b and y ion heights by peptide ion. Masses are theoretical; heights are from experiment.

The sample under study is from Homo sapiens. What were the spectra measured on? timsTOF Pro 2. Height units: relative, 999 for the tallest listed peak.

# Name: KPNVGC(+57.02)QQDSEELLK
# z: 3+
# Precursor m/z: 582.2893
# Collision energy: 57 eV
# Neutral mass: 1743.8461
m/z,Int.,assignment
226.155,804,b_2
248.648,727,b_5++
260.197,485,y_2
340.198,881,b_3
373.281,337,y_3
439.266,349,b_4
496.288,727,b_5
502.324,940,y_4
631.366,402,y_5
656.318,999,b_6
686.794,130,b_12++
718.398,331,y_6
784.377,550,b_7
833.425,367,y_7
961.484,349,y_8
1243.537,349,b_11
//

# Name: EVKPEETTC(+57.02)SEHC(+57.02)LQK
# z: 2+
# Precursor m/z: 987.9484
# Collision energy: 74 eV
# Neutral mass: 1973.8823
m/z,Int.,assignment
275.171,986,y_2
548.286,683,y_4
583.309,999,b_5
685.345,959,y_5
712.351,776,b_6
813.399,302,b_7
814.388,526,y_6
901.420,618,y_7
914.447,749,b_8
1061.450,605,y_8
1162.498,868,y_9
1263.546,289,y_10
1392.588,500,y_11
1427.611,592,b_12
1587.641,473,b_13
1618.684,683,y_13
1700.725,118,b_14
1746.779,776,y_14
//

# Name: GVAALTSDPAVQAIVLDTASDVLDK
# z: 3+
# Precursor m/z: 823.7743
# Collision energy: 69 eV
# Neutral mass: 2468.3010
m/z,Int.,assignment
228.134,999,b_3
262.140,321,y_2
295.163,567,y_5++
299.171,949,b_4
374.198,231,y_7++
375.224,161,y_3
412.255,221,b_5
474.292,452,y_4
482.235,226,y_9++
513.303,387,b_6
588.311,256,y_11++
589.319,146,y_5
600.335,186,b_7
676.351,622,y_6
715.362,181,b_8
747.388,271,y_7
812.415,226,b_9
829.454,296,y_16++
848.436,321,y_8
883.452,231,b_10
963.463,397,y_9
982.520,367,b_11
1029.534,115,y_20++
1076.547,387,y_10
1110.579,176,b_12
1175.615,472,y_11
1181.616,367,b_13
1288.699,467,y_12
1294.700,55,b_14
1359.737,251,y_13
1487.795,141,y_14
1586.864,135,y_15
1754.953,135,y_17
//

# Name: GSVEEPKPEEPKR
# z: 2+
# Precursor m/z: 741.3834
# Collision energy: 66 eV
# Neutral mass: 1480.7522
m/z,Int.,assignment
373.172,292,b_4
400.267,557,y_3
502.214,482,b_5
529.309,999,y_4
658.352,387,y_5
727.362,415,b_7
755.405,666,y_6
883.500,150,y_7
980.552,591,y_8
1082.500,258,b_10
1109.595,387,y_9
1238.638,537,y_10
1307.648,299,b_12
//

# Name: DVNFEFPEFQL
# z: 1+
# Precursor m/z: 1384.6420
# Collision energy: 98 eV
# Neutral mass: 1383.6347
m/z,Int.,assignment
215.103,562,b_2
260.160,170,y_2
329.146,422,b_3
407.229,200,y_3
476.214,999,b_4
536.271,134,y_4
605.257,280,b_5
633.324,739,y_5
752.325,154,b_6
780.393,231,y_6
849.378,74,b_7
909.435,35,y_7
978.420,86,b_8
1056.504,62,y_8
1125.489,58,b_9
1170.547,69,y_9
1253.547,61,b_10
//

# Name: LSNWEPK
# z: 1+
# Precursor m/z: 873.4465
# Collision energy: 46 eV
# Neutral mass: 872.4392
m/z,Int.,assignment
201.123,728,b_2
315.166,999,b_3
501.246,592,b_4
559.287,530,y_4
673.330,530,y_5
//

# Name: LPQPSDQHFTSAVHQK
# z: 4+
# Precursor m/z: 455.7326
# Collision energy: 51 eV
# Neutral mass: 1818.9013
m/z,Int.,assignment
211.144,649,b_2
339.203,659,b_3
412.230,824,y_3
511.299,268,y_4
582.336,453,y_5
669.368,999,y_6
770.416,381,y_7
917.484,196,y_8
//

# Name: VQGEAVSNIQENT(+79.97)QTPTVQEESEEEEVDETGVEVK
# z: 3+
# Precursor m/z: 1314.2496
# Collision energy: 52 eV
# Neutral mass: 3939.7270
m/z,Int.,assignment
147.113,999,y_1
228.134,234,b_2
246.181,244,y_2
285.156,387,b_3
375.224,268,y_3
414.198,330,b_4
474.292,244,y_4
485.235,172,b_5
488.253,521,y_9++
531.314,454,y_5
584.304,249,b_6
632.361,373,y_6
671.336,320,b_7
761.404,602,y_7
785.379,229,b_8
854.376,253,y_15++
876.431,268,y_8
898.463,401,b_9
975.499,277,y_9
1026.521,225,b_10
1104.542,564,y_10
1155.564,172,b_11
1233.584,315,y_11
1269.607,163,b_12
1336.571,177,y_23++
1362.627,282,y_12
1491.670,43,y_13
1635.707,134,y_28++
1707.744,48,y_15
1728.757,43,y_30++
//

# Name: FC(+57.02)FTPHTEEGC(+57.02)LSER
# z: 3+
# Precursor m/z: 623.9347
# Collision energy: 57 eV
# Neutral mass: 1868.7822
m/z,Int.,assignment
175.119,90,y_1
304.162,143,y_2
308.106,310,b_2
391.194,292,y_3
425.690,63,y_7++
455.175,65,b_3
490.211,22,y_8++
504.278,210,y_4
556.222,33,b_4
575.237,35,b_9++
609.264,660,y_10++
653.275,65,b_5
657.791,388,y_11++
664.308,95,y_5
708.315,102,y_12++
721.330,751,y_6
740.305,47,b_12++
781.849,63,y_13++
790.334,24,b_6
848.343,43,b_14++
850.372,497,y_7
861.864,97,y_14++
891.382,6,b_7
979.415,635,y_8
1020.424,6,b_8
1080.463,999,y_9
1149.467,52,b_9
1206.488,29,b_10
1217.521,262,y_10
1314.574,415,y_11
1366.519,7,b_11
1415.622,61,y_12
1562.690,12,y_13
//

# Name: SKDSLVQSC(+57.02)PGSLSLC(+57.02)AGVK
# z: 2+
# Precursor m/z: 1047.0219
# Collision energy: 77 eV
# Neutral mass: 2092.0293
m/z,Int.,assignment
303.203,577,y_3
418.193,999,b_4
534.270,100,y_5
734.387,344,y_7
847.471,377,y_8
991.524,433,y_10
1005.467,500,b_9
//

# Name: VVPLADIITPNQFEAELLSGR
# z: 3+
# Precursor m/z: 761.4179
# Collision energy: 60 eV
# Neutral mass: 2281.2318
m/z,Int.,assignment
232.140,707,y_2
319.172,725,y_3
432.257,938,y_4
545.341,676,y_5
595.345,207,b_6
674.383,536,y_6
680.846,457,y_12++
708.429,420,b_7
731.370,408,y_13++
745.420,999,y_7
821.513,219,b_8
874.463,536,y_8
1021.531,463,y_9
1042.555,305,y_19++
1149.590,396,y_10
1263.633,189,y_11
1360.686,292,y_12
1461.733,487,y_13
1574.817,201,y_14
1802.928,268,y_16
//